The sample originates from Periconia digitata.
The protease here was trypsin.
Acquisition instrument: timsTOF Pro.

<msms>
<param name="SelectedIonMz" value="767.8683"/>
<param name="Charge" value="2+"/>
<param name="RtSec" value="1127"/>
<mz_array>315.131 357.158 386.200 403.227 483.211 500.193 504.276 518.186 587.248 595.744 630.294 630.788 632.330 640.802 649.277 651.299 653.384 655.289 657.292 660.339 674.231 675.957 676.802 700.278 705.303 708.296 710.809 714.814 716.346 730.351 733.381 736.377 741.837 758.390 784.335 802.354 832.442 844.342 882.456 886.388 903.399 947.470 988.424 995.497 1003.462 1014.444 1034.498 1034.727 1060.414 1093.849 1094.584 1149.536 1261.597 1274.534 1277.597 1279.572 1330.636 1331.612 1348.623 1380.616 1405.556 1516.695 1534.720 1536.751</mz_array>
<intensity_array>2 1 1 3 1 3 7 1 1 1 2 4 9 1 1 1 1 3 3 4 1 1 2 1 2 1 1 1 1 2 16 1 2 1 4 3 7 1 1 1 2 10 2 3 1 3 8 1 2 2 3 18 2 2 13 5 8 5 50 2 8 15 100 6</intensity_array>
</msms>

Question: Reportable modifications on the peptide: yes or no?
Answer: Modifications to report: none.

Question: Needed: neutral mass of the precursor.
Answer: It comes to 1533.722 Da, via (m/z − 1.00728) × 2.

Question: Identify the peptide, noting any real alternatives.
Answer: SVAQDSDVTQTLDR
Certainty: confident, 99%

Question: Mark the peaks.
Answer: 386.200: b4, 403.227: y3, 483.211: b5-H2O, 504.276: y4, 630.294: y11-H2O++, 630.788: y11-NH3++, 632.330: y5, 716.346: y6-NH3, 733.381: y6, 784.335: b8-H2O, 802.354: b8, 832.442: y7, 886.388: b9-NH3, 903.399: b9, 947.470: y8, 1014.444: b10-NH3, 1034.498: y9, 1149.536: y10, 1277.597: y11, 1330.636: y12-H2O, 1331.612: y12-NH3, 1348.623: y12, 1534.720: precursor